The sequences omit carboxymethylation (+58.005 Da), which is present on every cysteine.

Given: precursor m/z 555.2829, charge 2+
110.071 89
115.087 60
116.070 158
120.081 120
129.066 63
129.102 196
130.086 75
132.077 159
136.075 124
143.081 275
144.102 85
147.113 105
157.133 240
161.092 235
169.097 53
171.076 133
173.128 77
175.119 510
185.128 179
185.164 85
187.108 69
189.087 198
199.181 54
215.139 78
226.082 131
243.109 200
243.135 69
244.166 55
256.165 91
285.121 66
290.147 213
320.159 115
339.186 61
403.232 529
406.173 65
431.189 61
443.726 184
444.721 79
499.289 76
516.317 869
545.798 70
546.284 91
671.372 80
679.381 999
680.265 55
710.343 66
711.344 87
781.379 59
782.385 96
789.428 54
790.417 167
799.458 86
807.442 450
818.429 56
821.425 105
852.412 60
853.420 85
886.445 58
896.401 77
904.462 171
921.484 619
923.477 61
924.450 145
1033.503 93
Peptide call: STNQYLLDR
Estimated confidence: 0.99
Formula: C47H76N14O17 | Matched intensity: 57% | Backbone bonds with an ion: 7 of 8 | Organism: Escherichia coli | Precursor neutral mass: 1108.551 Da | Termini: one end was not made by the enzyme | Order taken from the database: S1-T2
Fragment matches:
mz,ion
175.119,y1
290.147,y2
403.232,y3
516.317,y4
679.381,y5
807.442,y6
921.484,y7
189.087,b2
431.189,b4
499.289,y4-NH3
789.428,y6-H2O
790.417,y6-NH3
904.462,y7-NH3
171.076,b2-H2O
285.121,b3-H2O
161.092,a2
546.284,precursor-H2O++
243.109,int. NQ
406.173,int. NQY
136.075,Imm-Y

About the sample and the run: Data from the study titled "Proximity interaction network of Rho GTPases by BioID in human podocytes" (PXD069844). Species: Homo sapiens. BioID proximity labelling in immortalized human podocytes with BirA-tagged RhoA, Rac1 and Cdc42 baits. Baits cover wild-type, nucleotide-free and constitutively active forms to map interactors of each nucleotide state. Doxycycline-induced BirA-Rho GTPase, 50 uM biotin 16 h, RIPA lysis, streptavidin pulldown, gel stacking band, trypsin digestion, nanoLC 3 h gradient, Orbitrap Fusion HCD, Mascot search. Sample details: material: immortalized podocytes, streptavidin pulldown; treatment: BioID bait Rac1; genotype: nucleotide-free mutant. Proteins were cut into peptides with trypsin. Recorded on Orbitrap Fusion.